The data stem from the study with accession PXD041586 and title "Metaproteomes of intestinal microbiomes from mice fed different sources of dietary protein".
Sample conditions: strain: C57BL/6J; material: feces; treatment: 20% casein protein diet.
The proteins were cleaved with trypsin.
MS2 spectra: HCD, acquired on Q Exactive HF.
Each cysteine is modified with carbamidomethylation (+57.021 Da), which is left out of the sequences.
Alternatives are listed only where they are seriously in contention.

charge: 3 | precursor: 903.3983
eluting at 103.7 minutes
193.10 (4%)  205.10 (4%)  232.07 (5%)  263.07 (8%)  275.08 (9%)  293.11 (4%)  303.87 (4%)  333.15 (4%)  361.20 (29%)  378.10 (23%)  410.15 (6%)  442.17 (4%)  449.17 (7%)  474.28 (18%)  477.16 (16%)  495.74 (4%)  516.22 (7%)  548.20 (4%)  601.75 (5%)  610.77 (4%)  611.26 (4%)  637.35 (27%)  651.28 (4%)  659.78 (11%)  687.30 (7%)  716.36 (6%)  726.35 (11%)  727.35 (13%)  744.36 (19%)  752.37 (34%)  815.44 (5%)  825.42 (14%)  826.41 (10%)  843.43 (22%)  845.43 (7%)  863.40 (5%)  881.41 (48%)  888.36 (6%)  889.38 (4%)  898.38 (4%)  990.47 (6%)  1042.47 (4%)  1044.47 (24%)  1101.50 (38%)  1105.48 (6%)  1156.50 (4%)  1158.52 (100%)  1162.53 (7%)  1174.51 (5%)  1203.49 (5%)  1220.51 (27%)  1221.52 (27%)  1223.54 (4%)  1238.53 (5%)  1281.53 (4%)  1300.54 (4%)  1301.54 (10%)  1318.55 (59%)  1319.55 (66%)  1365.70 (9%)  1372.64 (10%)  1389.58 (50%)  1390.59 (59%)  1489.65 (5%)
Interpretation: FGQGSGPIVM(ox)DDVACGGYEDYLWR - very high, 99%
PTMs: oxidation on M10 | Molecular formula: C119H170N30O39S2 | Explained intensity: 81% | Bond coverage: 16 of 23
Ions assigned:
361.20 y2
474.28 y3
637.35 y4
752.37 y5
881.41 y6
1044.47 y7
1101.50 y8
1158.52 y9
1318.55 y10
659.78 y10^2
1389.58 y11
205.10 b2
333.15 b3
744.36 b8
843.43 b9
990.47 b10
1220.51 b12
863.40 y6-H2O
1300.54 y10-H2O
516.22 b6-H2O
726.35 b8-H2O
825.42 b9-H2O
826.41 b9-NH3
1203.49 b12-NH3
815.44 a9
232.07 int(AC)
263.07 int(M(ox)D)
275.08 int(CGG)
293.11 int(YE)
378.10 int(M(ox)DD)
687.30 int(PIVM(ox)DD)
1221.52 b12 isotope
1319.55 y10 isotope
1390.59 y11 isotope